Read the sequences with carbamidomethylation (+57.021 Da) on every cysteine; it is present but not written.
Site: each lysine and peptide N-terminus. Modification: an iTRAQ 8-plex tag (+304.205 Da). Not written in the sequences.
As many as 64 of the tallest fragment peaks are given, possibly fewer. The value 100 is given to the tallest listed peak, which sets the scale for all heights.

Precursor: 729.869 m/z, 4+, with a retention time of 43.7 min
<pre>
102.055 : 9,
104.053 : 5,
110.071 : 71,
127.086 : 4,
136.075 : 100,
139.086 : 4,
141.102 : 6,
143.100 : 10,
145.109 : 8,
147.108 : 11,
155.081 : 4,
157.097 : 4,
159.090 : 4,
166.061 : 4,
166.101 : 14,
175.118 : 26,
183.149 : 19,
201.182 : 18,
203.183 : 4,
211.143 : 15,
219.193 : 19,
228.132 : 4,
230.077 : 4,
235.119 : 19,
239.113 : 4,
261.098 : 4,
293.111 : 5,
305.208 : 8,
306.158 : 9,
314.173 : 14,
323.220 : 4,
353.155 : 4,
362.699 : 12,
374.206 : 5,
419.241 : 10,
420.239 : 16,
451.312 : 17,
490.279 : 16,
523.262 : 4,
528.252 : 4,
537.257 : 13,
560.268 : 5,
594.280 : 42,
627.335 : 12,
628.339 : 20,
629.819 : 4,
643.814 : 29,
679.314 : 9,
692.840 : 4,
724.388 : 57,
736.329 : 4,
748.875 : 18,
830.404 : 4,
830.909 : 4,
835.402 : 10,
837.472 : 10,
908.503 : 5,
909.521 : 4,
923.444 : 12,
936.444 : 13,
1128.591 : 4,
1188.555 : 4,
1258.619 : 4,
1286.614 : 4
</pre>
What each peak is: imm. E at 102.055 | imm. M at 104.053 | imm. H at 110.071 | imm. Y at 136.075 | int GV at 157.097 | y1 at 175.118 | int PI-28 at 183.149 | int PI at 211.143 | int GDG at 230.077 | int PH at 235.119 | int TH at 239.113 | int YE at 293.111 | whole tag at 305.208 | y2 at 306.158 | y5^2 at 314.173 | int THN at 353.155 | y6^2 at 362.699 | int PIY at 374.206 | y3 at 419.241 | b1 at 420.239 | y4 at 490.279 | b8-18^2 at 528.252 | b8^2 at 537.257 | int PIYEG at 560.268 | b9^2 at 594.280 | y5 at 627.335 | b10^2 at 643.814 | b4 at 679.314 | y6 at 724.388 | b5 at 736.329 | b12^2 at 748.875 | b13^2 at 830.404 | b13^2 13C at 830.909 | b6 at 835.402 | y7 at 837.472 | y8 at 908.503 | b15^2 at 923.444 | b7 at 936.444 | y10 at 1128.591 | a10 at 1258.619 | b10 at 1286.614
Candidates, best first:
1. DSGDGVTHNVPIYEGYALPHAIMR	99%
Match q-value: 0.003; Peptide ends: one end was not made by the enzyme

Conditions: The digest was prepared with trypsin. Acquired on Q Exactive.